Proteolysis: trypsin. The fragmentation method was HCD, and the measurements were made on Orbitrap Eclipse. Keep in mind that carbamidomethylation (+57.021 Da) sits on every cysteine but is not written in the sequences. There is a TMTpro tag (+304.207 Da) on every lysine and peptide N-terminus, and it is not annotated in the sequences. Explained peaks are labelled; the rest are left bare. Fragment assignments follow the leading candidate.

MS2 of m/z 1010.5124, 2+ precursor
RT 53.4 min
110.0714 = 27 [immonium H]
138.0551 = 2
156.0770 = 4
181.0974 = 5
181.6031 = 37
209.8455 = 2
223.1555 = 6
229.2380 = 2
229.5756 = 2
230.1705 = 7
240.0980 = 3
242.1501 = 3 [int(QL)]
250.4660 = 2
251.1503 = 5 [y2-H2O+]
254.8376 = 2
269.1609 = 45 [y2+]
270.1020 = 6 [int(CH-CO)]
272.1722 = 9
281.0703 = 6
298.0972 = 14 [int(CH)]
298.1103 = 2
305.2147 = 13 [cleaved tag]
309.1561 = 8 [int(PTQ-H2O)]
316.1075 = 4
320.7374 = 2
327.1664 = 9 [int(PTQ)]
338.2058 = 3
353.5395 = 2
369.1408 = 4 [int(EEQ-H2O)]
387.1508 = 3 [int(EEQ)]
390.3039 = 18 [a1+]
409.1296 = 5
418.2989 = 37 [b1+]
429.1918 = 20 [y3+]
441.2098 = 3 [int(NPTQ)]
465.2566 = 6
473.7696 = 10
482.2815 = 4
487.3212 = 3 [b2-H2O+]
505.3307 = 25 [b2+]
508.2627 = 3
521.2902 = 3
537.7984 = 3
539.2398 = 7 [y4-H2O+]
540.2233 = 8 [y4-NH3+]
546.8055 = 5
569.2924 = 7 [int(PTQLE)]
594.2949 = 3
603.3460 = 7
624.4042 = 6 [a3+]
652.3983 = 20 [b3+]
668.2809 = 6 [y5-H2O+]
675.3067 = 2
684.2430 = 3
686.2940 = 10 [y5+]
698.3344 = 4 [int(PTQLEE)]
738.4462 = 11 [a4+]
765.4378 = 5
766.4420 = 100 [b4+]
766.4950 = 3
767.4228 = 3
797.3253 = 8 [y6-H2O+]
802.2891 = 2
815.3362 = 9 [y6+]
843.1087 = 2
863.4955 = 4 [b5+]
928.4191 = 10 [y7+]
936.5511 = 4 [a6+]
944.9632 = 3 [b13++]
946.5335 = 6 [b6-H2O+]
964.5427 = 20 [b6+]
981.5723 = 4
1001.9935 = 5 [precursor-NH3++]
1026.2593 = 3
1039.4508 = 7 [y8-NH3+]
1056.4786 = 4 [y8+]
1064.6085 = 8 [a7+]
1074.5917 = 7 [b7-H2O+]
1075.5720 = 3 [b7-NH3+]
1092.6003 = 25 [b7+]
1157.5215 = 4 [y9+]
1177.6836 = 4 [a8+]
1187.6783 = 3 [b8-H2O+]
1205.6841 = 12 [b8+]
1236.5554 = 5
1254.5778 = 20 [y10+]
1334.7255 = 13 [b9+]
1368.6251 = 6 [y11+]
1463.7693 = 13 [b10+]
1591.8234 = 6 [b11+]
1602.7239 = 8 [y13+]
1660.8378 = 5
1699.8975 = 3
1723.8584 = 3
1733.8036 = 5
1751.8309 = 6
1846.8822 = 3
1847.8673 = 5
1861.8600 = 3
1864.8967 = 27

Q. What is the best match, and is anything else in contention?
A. LSFNPTQLEEQCHI, 99%

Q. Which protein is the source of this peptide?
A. Beta-lactoglobulin (LGB, P02754, Bos taurus), residues 165 to 178.

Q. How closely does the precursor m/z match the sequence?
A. The theoretical m/z is 1010.5101, which gives an error of +2.3 ppm.

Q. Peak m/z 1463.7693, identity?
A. It is b10+ at m/z 1463.7693: the first 10 residues (LSFNPTQLEE), charge 1+.